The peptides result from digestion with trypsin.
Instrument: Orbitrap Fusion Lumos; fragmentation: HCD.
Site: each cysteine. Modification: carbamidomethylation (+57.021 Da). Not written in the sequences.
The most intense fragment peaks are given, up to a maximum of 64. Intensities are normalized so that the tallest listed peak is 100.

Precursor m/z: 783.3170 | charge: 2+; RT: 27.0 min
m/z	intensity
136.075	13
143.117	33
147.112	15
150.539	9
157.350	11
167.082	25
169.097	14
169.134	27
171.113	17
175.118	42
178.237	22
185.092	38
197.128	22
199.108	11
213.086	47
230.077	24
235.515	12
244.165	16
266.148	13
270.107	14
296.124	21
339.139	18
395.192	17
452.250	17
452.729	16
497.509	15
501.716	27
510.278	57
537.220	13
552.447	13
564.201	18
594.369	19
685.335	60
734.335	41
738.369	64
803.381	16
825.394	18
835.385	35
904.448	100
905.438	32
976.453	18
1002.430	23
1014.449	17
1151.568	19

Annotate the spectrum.
169.097 is internal-AP, 169.134 is a2, 171.113 is internal-PT-CO, 175.118 is y1, 197.128 is b2, 199.108 is internal-PT, 266.148 is b3-H3PO4, 395.192 is b4-H3PO4, 452.729 is y8-H3PO4 2+, 501.716 is y8 2+, 510.278 is y4, 564.201 is b5, 734.335 is precursor-H3PO4 2+, 738.369 is y6, 904.448 is y8-H3PO4, 1002.430 is y8

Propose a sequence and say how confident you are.
VPS(+79.97)EAPS(+79.97)PMPTHR, 0.99